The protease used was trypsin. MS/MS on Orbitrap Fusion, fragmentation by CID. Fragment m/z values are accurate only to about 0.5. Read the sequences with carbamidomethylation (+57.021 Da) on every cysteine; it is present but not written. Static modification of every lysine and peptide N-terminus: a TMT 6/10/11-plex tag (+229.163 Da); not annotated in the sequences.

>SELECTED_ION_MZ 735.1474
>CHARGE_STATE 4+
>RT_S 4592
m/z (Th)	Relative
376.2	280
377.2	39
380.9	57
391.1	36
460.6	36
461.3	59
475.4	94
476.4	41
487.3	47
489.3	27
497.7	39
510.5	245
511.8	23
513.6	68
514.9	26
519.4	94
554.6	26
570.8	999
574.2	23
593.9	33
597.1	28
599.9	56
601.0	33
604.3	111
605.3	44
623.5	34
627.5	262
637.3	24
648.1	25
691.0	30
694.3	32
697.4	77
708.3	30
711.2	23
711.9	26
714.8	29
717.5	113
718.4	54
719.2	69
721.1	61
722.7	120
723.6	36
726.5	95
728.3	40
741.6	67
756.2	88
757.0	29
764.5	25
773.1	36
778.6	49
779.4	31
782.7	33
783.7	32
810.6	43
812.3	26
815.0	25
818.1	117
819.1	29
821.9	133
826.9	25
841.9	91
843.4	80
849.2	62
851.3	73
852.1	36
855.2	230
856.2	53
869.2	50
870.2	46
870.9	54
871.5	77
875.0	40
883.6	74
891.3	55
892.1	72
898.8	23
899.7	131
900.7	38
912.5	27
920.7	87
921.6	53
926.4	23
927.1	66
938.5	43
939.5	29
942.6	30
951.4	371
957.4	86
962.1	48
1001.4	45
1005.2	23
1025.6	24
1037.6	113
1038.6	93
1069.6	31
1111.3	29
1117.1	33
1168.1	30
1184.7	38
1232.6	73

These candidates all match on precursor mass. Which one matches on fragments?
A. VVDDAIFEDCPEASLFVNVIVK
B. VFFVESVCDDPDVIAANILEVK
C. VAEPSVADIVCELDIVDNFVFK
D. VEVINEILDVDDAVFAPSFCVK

It is B, VFFVESVCDDPDVIAANILEVK. b and y ions matched to peaks: 4 for A, 14 for B, 4 for C and 8 for D.

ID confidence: secure, 99%
Labelled peaks:
| m/z | ion |
|---|---|
| 376.2 | y1+ |
| 475.4 | y2+ |
| 604.3 | y3+ |
| 717.5 | y4+ |
| 756.2 | y12++ |
| 951.4 | y15++ |
| 938.5 | b6+ |
| 1037.6 | b7+ |
| 519.4 | b7++ |
| 377.2 | y1+ isotope |
| 718.4 | y4+ isotope |
| 939.5 | b6+ isotope |
| 1038.6 | b7+ isotope |